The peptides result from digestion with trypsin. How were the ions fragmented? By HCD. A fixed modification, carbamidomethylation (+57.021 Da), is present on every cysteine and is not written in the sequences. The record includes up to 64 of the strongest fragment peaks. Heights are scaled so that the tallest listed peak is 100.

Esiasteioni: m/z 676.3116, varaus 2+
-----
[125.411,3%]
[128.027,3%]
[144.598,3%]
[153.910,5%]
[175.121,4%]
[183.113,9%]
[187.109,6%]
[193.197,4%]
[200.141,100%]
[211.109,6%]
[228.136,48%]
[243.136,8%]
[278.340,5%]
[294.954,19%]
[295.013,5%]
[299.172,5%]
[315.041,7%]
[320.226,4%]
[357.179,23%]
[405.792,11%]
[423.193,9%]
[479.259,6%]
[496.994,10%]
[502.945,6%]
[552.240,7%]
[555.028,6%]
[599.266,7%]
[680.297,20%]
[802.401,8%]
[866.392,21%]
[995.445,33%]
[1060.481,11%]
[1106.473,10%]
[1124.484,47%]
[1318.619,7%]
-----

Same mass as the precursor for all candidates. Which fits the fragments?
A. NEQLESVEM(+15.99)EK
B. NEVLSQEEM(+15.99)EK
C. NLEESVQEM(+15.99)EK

C - NLEESVQEM(+15.99)EK. Count of matched b and y ions: 2 for A, 2 for B and 8 for C.

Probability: 99%
Explained peaks: 200.141 -> a2+; 228.136 -> b2+; 1124.484 -> y9+; 995.445 -> y8+; 357.179 -> b3+; 866.392 -> y7+; 680.297 -> y5+; 1060.481 -> y9-CH4SO+; 1106.473 -> y9-H2O+; 423.193 -> y3+; 802.401 -> y7-CH4SO+; 243.136 -> internal LE; 552.240 -> y4+; 211.109 -> b2-NH3+; 187.109 -> internal SV